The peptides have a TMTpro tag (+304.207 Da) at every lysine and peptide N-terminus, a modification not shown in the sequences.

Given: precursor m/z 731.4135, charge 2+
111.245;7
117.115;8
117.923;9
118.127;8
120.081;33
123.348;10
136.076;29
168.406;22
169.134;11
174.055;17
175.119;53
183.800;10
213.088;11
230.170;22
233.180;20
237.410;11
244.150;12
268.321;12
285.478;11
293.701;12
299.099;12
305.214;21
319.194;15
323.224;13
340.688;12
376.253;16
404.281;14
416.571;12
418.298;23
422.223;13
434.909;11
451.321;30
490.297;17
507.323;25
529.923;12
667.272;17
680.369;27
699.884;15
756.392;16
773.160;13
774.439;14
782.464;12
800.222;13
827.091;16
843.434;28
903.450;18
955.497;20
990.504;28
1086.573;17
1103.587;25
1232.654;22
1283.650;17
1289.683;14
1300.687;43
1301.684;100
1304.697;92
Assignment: ANW[+3.9949]YFLLAR
P(correct): 0.90
Mods: oxidation to kynurenine on W3 | Formula: C64[13C]7H105N15[15N]2O16 | Mass error: +1.6 ppm | Bonds covered: 7 of 8 | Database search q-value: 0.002 | Protein: Medium-chain specific acyl-CoA dehydrogenase, mitochondrial (Acadm, P45952) | Residues: 198-206
Marked peaks:
175.119: y1 +R
782.464: y6
1086.573: y8 +NW[+3.9949]
376.253: b1 +A
490.297: b2 +N
680.369: b3 +W[+3.9949]
843.434: b4 +Y
990.504: b5 +F
1103.587: b6 +L
955.497: y7-NH3
120.081: F immonium
136.076: Y immonium
305.214: tag ion

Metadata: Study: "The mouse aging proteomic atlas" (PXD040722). The specimen is from Mus musculus. Conditions of this sample: strain: C57BL/6J; genotype: wild type; mixed in run: ages 6, 15, 24 and 30 months. The proteins were cleaved with trypsin. The instrument in this experiment was Orbitrap Fusion Lumos.